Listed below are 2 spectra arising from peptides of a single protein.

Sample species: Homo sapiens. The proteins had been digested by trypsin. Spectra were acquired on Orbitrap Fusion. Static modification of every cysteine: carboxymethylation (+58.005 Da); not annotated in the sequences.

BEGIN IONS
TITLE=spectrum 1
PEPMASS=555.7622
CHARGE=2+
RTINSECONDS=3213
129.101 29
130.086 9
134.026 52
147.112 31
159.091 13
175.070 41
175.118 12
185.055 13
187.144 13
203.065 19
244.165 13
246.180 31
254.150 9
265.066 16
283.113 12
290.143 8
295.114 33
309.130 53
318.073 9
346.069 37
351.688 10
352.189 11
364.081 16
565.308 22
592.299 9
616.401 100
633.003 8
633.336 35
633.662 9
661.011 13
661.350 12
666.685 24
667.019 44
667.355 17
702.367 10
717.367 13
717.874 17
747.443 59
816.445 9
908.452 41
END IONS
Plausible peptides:
1. DSCMGTLVVK (0.99)
Annotation:
- y1 +K, 147.112
- y2 +V, 246.180
- y6, 616.401
- y7 +M, 747.443
- y8 +C, 908.452
- b2 +DS, 203.065
- b3 +C, 364.081
- y1-H2O, 129.101
- y1-NH3, 130.086
- b2-H2O, 185.055
- b3-H2O, 346.069
- a2, 175.070

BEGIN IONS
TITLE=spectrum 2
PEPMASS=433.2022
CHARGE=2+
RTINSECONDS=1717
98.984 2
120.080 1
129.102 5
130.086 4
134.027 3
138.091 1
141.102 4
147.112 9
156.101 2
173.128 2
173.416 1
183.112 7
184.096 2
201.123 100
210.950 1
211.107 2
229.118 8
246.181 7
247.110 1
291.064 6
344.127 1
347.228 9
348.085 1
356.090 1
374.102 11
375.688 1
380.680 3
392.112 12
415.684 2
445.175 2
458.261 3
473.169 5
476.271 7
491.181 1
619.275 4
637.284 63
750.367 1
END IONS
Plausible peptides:
1. DLCETVK (0.99)
Annotation:
- y1 +K, 147.112
- y2 +V, 246.181
- y3 +T, 347.228
- y4 +E, 476.271
- y5 +C, 637.284
- y6 +L, 750.367
- y6²⁺, 375.688
- b2 +DL, 229.118
- y1-H2O, 129.102
- y1-NH3, 130.086
- y4-H2O, 458.261
- y5-H2O, 619.275
- b2-H2O, 211.107
- a2, 201.123
- CE internal, 291.064
- CET-H2O internal, 374.102
- CET internal, 392.112
- CETV internal, 491.181

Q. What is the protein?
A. Complement C3 (C3, Q2UVX4, Bos taurus).